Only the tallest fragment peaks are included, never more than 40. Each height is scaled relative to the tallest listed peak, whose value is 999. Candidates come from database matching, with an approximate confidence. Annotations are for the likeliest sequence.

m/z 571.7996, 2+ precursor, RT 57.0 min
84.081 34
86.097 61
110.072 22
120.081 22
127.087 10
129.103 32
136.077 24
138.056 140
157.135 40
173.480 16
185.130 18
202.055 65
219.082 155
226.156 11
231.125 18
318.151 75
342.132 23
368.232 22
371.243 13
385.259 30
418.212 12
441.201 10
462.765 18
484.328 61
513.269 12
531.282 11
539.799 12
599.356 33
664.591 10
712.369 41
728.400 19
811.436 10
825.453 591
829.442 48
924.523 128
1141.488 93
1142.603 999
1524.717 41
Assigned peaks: y3 385.259 | y4 484.328 | y5 599.356 | y6 728.400 | y7 825.453 | y8 924.523 | y8++ 462.765 | b2 219.082 | b3 318.151 | y3-NH3 368.232 | p-CH4SO++ 539.799 | p 1142.603 | internal PED 342.132 | internal VPED 441.201 | imm. L/I 86.097
Likeliest peptide: AM(ox)VPEDVPRL - 0.99
Mods: oxidation on M2
Formula: C49H83N13O16S
Theoretical neutral mass: 1141.5801 Da
Error: +3.9 ppm
Explained intensity: 75%
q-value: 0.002
From protein: Histone-lysine N-methyltransferase 2B (KMT2B, Q9UMN6)
Location: 884-893
Measured neutral mass: 1141.585 Da
Order not shown by the fragments: A1-M2, P8-L10

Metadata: Biological source: Homo sapiens. The study characterises the HLA class I immunopeptidome of an Ewing sarcoma cell line expressing HLA-A*02:01 to find presented epitopes of the tumour-associated antigen LOXHD1. Cells were analysed before and after interferon gamma exposure, and the eluted peptides were fractionated into pools before LC-MS. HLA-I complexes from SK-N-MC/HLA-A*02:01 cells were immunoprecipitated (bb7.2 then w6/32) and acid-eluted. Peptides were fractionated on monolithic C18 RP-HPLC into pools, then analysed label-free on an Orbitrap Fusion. Experimental condition: run type: fraction series; strain: SK-N-MC expressing HLA-A*02:01; material: cells; health: Ewing sarcoma; treatment: untreated; extract: HLA class I peptides (bb7.2 immunoprecipitation); fraction: 2. Was there a digestion step? No, the peptides were measured without protease treatment. Tandem mass spectra were obtained on Orbitrap Fusion.